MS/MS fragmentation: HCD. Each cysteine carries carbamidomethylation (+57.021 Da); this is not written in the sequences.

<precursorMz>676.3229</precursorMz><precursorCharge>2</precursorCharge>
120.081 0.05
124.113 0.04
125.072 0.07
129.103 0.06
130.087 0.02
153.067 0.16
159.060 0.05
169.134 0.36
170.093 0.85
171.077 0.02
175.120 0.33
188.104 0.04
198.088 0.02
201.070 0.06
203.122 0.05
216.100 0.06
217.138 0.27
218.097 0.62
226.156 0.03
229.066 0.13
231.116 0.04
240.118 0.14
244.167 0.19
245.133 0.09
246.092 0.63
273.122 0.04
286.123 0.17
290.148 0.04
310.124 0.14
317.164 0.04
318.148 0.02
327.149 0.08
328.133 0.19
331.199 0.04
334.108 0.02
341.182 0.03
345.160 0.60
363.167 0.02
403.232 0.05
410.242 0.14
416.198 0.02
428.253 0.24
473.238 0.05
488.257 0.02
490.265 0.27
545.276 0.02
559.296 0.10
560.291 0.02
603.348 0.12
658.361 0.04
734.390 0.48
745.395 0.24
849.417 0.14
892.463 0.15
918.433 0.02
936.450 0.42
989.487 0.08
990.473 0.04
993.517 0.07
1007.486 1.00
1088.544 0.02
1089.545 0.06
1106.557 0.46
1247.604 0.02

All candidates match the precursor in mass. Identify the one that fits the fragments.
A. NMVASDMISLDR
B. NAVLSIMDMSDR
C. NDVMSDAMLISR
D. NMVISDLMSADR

NMVASDMISLDR, listed as A. Matches among the b and y ions: 13 for A, 2 for B, 2 for C and 7 for D.

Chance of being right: 99%
Marked peaks:
175.120 → y1
290.148 → y2
403.232 → y3
490.265 → y4
603.348 → y5
734.390 → y6
849.417 → y7
936.450 → y8
1007.486 → y9
1106.557 → y10
246.092 → b2
345.160 → b3
416.198 → b4
273.122 → y2-NH3
473.238 → y4-NH3
918.433 → y8-H2O
1088.544 → y10-H2O
229.066 → b2-NH3
327.149 → b3-H2O
328.133 → b3-NH3
218.097 → a2
317.164 → a3
203.122 → MV-CO internal
217.138 → MI-CO internal
231.116 → MV internal
245.133 → MI internal
334.108 → SDM internal